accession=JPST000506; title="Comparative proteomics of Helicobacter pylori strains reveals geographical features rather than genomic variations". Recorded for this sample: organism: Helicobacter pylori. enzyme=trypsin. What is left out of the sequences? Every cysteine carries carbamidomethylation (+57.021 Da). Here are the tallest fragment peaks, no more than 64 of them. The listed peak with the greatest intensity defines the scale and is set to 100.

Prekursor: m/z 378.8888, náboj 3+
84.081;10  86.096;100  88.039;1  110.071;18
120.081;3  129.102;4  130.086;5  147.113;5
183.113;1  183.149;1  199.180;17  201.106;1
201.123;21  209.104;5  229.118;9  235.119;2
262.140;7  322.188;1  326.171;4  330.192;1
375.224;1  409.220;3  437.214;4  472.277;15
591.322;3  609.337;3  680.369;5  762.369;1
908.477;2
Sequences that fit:
#1 LIDLAHPLDK	0.99
Formula: C52H87N13O15; Calculated mass: 1133.6445 Da; Share of listed intensity explained: 95%; Bond coverage: 7 of 9; Source protein: Glyceraldehyde-3-phosphate dehydrogenase (gapA, P55971); Location: 186-195; Taxon: Helicobacter pylori; Measured neutral mass: 1133.645 Da
Peak annotations:
- Imm-L/I, 86.096
- ID-CO internal, 201.123
- Imm-H, 110.071
- a2, 199.180
- y4, 472.277
- Imm-K-NH3, 84.081
- ID internal, 229.118
- y2, 262.140
- y1-NH3, 130.086
- AH internal, 209.104
- y1, 147.113
- y6, 680.369
- y1-H2O, 129.102
- PLD internal, 326.171
- DLAH internal, 437.214
- y5-H2O, 591.322
- y5, 609.337
- HP internal, 235.119
- y8, 908.477
- LAH internal, 322.188
- y3, 375.224
- Imm-D, 88.039